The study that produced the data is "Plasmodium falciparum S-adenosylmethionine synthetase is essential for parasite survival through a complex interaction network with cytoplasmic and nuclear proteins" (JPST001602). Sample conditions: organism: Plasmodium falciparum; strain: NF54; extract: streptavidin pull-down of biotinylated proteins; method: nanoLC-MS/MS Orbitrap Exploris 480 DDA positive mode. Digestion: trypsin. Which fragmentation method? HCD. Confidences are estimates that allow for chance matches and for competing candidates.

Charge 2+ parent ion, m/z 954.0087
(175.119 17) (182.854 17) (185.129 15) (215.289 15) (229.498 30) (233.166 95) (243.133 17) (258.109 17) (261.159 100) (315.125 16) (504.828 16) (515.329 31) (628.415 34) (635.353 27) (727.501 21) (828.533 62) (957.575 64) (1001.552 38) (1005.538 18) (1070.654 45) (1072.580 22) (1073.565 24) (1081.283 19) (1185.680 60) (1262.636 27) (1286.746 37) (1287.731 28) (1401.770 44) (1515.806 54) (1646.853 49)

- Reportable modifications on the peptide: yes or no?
  No.

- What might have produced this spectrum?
  FIMNDTDLETVLNIIR
Match confidence: very high
Competing matches: -

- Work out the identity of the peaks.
    261.159 b2
  233.166 a2
  957.575 y8
  828.533 y7
  1185.680 y10
  1515.806 y13
  1646.853 y14
  1070.654 y9
  1401.770 y12
  1286.746 y11
  628.415 y5
  515.329 y4
  635.353 y11-17^2
  243.133 LE internal
  175.119 y1

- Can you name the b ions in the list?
  b2.

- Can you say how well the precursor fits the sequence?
  A theoretical m/z of 954.0008 puts the error at +8.3 ppm.

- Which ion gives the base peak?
  The ion b2 gives the peak at m/z 261.159; it corresponds to the first 2 residues (FI), charge 1+.

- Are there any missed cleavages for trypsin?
  There are none.